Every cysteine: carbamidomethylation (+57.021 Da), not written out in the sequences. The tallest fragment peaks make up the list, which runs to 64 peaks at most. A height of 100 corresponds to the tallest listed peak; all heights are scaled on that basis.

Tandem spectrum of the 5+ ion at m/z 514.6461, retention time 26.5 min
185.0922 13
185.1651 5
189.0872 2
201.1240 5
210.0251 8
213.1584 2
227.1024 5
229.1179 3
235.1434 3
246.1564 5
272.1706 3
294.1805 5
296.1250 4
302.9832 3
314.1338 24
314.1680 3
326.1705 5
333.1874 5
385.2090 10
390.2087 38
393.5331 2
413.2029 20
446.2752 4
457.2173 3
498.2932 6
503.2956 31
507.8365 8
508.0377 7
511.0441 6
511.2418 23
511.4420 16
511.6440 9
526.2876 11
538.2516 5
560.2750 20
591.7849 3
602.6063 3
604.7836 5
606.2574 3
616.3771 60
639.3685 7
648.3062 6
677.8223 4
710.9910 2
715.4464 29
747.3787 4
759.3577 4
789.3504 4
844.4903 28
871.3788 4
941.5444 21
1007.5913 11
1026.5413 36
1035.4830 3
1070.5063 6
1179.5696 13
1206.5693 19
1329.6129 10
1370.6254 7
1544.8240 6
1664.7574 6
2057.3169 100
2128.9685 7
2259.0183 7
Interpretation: QPRPGEVHGEHYFFVNHDEFK - 0.90
PTMs: none
Matched intensity: 20%
Bond coverage: 6 of 20
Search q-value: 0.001
Neutral mass: 2568.194 Da
Stretches of unproven order: Q1-V7, H8-Y12, F14-V15, N16-H17, D18-E19, F20-K21
Assigned peaks:
185.0922 13 n/a
185.1651 5 n/a
189.0872 2 n/a
201.1240 5 n/a
210.0251 8 n/a
213.1584 2 n/a
227.1024 5 n/a
229.1179 3 n/a
235.1434 3 n/a
246.1564 5 n/a
272.1706 3 n/a
294.1805 5 y(2)
296.1250 4 n/a
302.9832 3 n/a
314.1338 24 n/a
314.1680 3 n/a
326.1705 5 n/a
333.1874 5 n/a
385.2090 10 n/a
390.2087 38 n/a
393.5331 2 n/a
413.2029 20 n/a
446.2752 4 n/a
457.2173 3 n/a
498.2932 6 n/a
503.2956 31 n/a
507.8365 8 n/a
508.0377 7 n/a
511.0441 6 prec-H2O^5+
511.2418 23 prec-NH3^5+
511.4420 16 prec-NH3^5+ isotope
511.6440 9 prec-NH3^5+ 2nd isotope
526.2876 11 n/a
538.2516 5 y(4)
560.2750 20 n/a
591.7849 3 y(9)^2+
602.6063 3 y(14)^3+
604.7836 5 n/a
606.2574 3 n/a
616.3771 60 n/a
639.3685 7 n/a
648.3062 6 b(6)-NH3
677.8223 4 n/a
710.9910 2 n/a
715.4464 29 n/a
747.3787 4 b(7)-NH3
759.3577 4 b(19)^3+
789.3504 4 y(6)
844.4903 28 n/a
871.3788 4 y(7)-NH3
941.5444 21 n/a
1007.5913 11 n/a
1026.5413 36 n/a
1035.4830 3 y(8)
1070.5063 6 b(10)-NH3
1179.5696 13 n/a
1206.5693 19 b(11)-H2O
1329.6129 10 n/a
1370.6254 7 b(12)-NH3
1544.8240 6 n/a
1664.7574 6 b(14)-NH3
2057.3169 100 n/a
2128.9685 7 b(18)-H2O
2259.0183 7 b(19)-NH3

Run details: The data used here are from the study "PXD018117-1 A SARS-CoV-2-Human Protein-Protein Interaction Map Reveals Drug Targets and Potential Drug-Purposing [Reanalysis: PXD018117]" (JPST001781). Tagged SARS-CoV-2 proteins expressed in human cells, affinity purified with interacting host proteins, digested and analysed by LC-MS/MS on a Q Exactive Plus; results processed with MaxQuant. The peptides come from proteins digested with trypsin. Acquisition was done on Q Exactive Plus.